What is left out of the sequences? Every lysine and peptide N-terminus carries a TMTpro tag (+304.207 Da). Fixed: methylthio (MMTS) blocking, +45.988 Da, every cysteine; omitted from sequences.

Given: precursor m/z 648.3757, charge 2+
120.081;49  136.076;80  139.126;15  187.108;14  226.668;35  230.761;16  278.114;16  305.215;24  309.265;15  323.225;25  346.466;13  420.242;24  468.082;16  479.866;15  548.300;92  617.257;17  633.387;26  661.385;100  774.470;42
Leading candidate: DQLIYNLL
Probability: 0.95
Next best: none found
Explained intensity: 64%
Bond coverage: 4 of 7
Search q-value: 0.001
From protein: L-lactate dehydrogenase A chain (LDHA, P00338)
Location: 6-13
Species: Homo sapiens
Neutral mass: 1294.737 Da
Stretches of unproven order: Y5-L8
Peak identities: 420.242: b1; 548.300: b2; 661.385: b3; 774.470: b4; 633.387: a3; 278.114: internal-YN; 136.076: immonium Y; 305.215: cleaved tag

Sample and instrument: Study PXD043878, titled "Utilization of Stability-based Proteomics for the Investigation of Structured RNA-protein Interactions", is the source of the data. The sample derives from Homo sapiens. Recorded for this sample: strain: LNCaP; material: nuclear lysate. Peptides were produced with trypsin as the protease. Instrument and fragmentation method: Orbitrap Exploris 480, HCD.